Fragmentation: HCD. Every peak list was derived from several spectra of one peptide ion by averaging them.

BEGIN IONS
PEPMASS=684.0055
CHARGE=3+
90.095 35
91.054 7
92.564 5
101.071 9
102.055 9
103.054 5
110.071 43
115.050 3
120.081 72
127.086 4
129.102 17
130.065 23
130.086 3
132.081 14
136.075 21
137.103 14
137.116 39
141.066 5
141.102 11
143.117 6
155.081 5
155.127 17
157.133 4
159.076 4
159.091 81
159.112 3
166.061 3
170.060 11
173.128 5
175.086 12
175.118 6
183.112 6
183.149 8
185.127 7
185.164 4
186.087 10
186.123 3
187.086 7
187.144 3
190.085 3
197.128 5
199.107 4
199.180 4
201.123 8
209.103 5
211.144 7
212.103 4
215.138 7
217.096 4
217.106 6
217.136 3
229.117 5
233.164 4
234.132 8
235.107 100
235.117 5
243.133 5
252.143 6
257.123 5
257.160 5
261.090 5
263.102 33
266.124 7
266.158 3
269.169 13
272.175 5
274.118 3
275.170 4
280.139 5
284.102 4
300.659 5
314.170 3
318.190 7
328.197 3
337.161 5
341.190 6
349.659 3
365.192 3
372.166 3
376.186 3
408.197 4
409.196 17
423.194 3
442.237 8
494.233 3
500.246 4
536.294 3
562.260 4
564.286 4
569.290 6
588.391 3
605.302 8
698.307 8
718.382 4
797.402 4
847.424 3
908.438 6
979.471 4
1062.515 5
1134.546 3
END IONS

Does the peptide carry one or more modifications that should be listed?
Yes - a heavy SILAC label on K19.

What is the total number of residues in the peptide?
The peptide is 19 residues long.

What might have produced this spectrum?
DFLWGGAVAAHQVEGGWNK[+8.0142] - 0.99

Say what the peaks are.
155.127 (y1), 269.169 (y2), 569.290 (y5), 797.402 (y7), 1062.515 (y9), 263.102 (b2), 376.186 (b3), 562.260 (b4), 137.116 (y1-H2O), 252.143 (y2-NH3), 908.438 (y8-NH3), 235.107 (a2), 115.050 (internal-GG), 186.087 (internal-GGA), 201.123 (internal-VE-CO), 209.103 (internal-AH), 229.117 (internal-VE), 266.124 (internal-HQ), 280.139 (internal-AAH), 337.161 (internal-AHQ), 365.192 (internal-HQV), 372.166 (internal-WGGA), 408.197 (internal-AAHQ), 494.233 (internal-HQVE), 101.071 (imm Q), 102.055 (imm E), 110.071 (imm H), 120.081 (imm F), 159.091 (imm W)